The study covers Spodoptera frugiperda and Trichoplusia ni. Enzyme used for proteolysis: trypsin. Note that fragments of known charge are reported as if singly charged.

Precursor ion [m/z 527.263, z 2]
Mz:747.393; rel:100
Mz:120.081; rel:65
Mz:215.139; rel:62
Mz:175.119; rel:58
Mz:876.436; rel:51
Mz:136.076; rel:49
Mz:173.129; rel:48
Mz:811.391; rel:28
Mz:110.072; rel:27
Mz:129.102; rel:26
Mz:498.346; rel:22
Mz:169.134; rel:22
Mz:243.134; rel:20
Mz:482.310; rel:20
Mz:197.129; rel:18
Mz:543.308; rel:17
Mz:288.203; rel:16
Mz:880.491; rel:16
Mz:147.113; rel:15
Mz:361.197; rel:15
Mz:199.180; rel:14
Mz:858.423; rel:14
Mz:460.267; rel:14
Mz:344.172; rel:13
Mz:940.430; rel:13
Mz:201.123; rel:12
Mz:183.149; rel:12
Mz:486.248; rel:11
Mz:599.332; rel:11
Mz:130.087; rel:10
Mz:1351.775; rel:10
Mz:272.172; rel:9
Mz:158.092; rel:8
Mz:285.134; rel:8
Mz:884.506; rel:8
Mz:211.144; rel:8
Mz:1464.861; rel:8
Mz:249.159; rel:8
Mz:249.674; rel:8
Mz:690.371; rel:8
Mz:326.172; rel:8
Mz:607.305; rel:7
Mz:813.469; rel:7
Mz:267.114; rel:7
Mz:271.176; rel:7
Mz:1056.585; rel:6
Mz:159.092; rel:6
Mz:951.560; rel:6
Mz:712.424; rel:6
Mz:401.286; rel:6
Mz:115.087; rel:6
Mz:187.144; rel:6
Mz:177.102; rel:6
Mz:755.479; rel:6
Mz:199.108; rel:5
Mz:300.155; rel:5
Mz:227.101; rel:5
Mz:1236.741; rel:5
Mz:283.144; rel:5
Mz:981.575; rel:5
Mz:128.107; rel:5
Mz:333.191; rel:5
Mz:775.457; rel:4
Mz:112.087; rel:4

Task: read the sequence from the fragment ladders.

With a charge of 2+, the precursor at m/z 527.263 amounts to 1052.511 Da as a neutral molecule.

Reading the y ions from the C-terminus, with water plus a proton (19.018) as the start:
y1 175.119: +156.101 = R
y2 361.197: +186.078 = W
y3 460.267: +99.070 = V
y4 607.305: +147.038 = M(+15.99)
y6 811.391: +204.086 = a gap that may be F + G (this step gives no order)
y7 940.430: +129.039 = E
Subtract the last y ion from the whole peptide (MH+): 113.09 = L/I

b ladder as read from the N-terminus, with a proton (1.007) as the base:
b2 243.134: +242.127 = a gap that may be E + L/I, or K + N (this step gives no order)
b3 300.155: +57.021 = G

b 300.155 plus y 607.305 differs from the neutral mass plus two protons by 147.07 = F

Peptide: IEGFM(+15.99)VWR | calculated mass: 1052.511 Da. Note that the steps do not separate L from I.

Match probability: 99%
Fragment annotation: 112.087 [Imm-R-NH3]; 120.081 [Imm-F]; 158.092 [y1-NH3+]; 159.092 [Imm-W]; 175.119 [y1+]; 215.139 [a2+]; 243.134 [b2+]; 300.155 [b3+]; 344.172 [y2-NH3+]; 361.197 [y2+]; 460.267 [y3+]; 607.305 [y4+]; 690.371 [y5-CH4SO+]; 747.393 [y6-CH4SO+]; 811.391 [y6+]; 876.436 [y7-CH4SO+]; 940.430 [y7+]